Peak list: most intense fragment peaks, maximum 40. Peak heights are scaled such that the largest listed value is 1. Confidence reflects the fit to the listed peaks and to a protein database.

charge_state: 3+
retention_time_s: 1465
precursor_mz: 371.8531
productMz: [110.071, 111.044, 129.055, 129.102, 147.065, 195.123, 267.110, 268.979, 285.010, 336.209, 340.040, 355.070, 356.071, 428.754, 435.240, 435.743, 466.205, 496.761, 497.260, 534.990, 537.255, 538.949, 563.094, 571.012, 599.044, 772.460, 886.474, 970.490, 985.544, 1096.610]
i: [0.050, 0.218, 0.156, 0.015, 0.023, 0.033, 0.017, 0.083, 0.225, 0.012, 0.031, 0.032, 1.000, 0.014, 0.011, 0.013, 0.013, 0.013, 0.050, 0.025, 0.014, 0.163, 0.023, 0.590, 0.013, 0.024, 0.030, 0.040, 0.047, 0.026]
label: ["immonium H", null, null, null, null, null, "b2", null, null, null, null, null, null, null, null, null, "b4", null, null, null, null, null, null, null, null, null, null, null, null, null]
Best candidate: HEAQLHEHI
Match probability: 90%
Competing matches: none close
Modified residues: none | Molecular formula: C48H72N16O15 | Calculated monoisotopic mass: 1112.5363 Da | Explained intensity: 3% | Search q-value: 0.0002 | Neutral mass: 1112.537 Da | Order not shown by the fragments: H1-E2, A3-Q4, L5-I9

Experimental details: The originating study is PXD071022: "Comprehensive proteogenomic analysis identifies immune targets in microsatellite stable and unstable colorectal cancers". Material from Homo sapiens was analysed. Conditions of this sample: material: primary tumor tissue (large intestine); clinical group: mucinous adenocarcinoma; extract: HLA class I peptides (W6/32 immunoprecipitation). The peptides were analyzed without enzymatic digestion. Acquisition instrument: Orbitrap Ascend.